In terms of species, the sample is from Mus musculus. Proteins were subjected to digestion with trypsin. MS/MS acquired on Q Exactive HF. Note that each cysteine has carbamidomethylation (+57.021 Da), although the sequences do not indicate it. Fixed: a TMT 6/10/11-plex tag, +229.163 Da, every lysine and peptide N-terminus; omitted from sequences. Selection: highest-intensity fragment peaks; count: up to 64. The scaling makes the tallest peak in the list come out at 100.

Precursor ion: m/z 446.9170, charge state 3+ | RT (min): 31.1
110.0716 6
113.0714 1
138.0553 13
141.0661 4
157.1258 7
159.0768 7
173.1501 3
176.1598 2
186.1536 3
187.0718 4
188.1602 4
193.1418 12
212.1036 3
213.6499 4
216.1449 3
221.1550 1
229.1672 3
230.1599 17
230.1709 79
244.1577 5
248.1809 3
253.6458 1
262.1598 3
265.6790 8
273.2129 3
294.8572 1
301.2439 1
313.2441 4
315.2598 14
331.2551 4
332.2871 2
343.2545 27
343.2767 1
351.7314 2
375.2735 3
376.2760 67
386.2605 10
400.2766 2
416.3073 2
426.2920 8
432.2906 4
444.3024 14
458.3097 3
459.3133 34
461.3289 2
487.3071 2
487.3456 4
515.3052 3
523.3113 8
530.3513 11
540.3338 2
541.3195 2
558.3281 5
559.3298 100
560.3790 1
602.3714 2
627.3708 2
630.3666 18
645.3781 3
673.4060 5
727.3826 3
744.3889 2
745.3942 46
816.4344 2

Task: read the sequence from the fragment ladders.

Converting the precursor at m/z 446.9170 (3+) to neutral mass gives 1337.729 Da.

b-ion ladder, read starting at the N-terminus, from a single proton (1.007):
b1 343.2545: +342.2472 = L/I with the terminal +229.16
b2 444.3024: +101.0479 = T
b3 559.3298: +115.0274 = D
b4 630.3666: +71.0368 = A
b5 745.3942: +115.0276 = D
b6 816.4344: +71.0402 = A
MH+ minus water minus the last b ion: 504.29 = a gap that could be K(+229.16) + M(+15.99)

The steps fix LTDADA[gap 504.29], where a mass stands for residues that they leave open. Read L as L or I.

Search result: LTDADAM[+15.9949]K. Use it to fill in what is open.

The gap of 504.29 is M[+15.9949]K[+229.1629], calculated 504.293.
Whole peptide: calculated 1337.727 Da, measured 1337.729.

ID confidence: very high, 99%
Fragment assignments: 559.3298 -> b3, 230.1709 -> cleaved tag, 376.2760 -> y1, 745.3942 -> b5, 459.3133 -> y2-CH4SO, 343.2545 -> b1, 630.3666 -> b4, 230.1599 -> y2-CH4SO++, 315.2598 -> a1, 444.3024 -> b2, 530.3513 -> y3-CH4SO, 523.3113 -> y2, 426.2920 -> b2-H2O, 159.0768 -> internal DA-CO, 187.0718 -> internal DA, 727.3826 -> b5-H2O, 262.1598 -> y2++, 645.3781 -> y4-CH4SO, 816.4344 -> b6, 541.3195 -> b3-H2O, 416.3073 -> a2, 602.3714 -> a4, 253.6458 -> y2-NH3++